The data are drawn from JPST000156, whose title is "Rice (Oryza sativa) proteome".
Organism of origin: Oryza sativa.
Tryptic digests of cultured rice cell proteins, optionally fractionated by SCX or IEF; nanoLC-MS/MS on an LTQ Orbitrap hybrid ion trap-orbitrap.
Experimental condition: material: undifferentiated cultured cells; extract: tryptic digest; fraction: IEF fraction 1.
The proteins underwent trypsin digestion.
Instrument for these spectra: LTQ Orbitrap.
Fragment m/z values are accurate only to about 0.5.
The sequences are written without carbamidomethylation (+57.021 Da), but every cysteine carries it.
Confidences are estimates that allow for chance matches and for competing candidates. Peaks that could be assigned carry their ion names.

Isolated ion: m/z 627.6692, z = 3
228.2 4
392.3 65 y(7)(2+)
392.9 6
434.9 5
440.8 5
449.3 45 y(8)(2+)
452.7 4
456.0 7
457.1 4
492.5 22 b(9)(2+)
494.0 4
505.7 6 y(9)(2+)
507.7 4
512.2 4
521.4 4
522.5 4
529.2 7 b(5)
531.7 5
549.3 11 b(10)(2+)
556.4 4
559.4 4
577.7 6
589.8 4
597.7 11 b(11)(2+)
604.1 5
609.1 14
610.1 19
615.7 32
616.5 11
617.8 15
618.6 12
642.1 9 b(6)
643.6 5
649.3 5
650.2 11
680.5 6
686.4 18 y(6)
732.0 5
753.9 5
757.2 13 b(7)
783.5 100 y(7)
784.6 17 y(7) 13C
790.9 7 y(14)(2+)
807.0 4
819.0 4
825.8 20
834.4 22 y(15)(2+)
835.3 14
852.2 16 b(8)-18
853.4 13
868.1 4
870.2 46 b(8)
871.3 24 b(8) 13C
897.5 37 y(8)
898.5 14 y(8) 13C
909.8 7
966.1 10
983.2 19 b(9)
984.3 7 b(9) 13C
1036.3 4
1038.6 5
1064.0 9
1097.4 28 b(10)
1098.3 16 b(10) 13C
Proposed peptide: VLSNDIDLLNPPAELEK with an M+1 precursor
Confidence: fairly confident
Alternative assignments: M[Oxidation]PAPCLPDQAAALLRLK (doubtful)
PTMs: none; Intensity explained: 64%; Backbone bonds with an ion: 9 of 16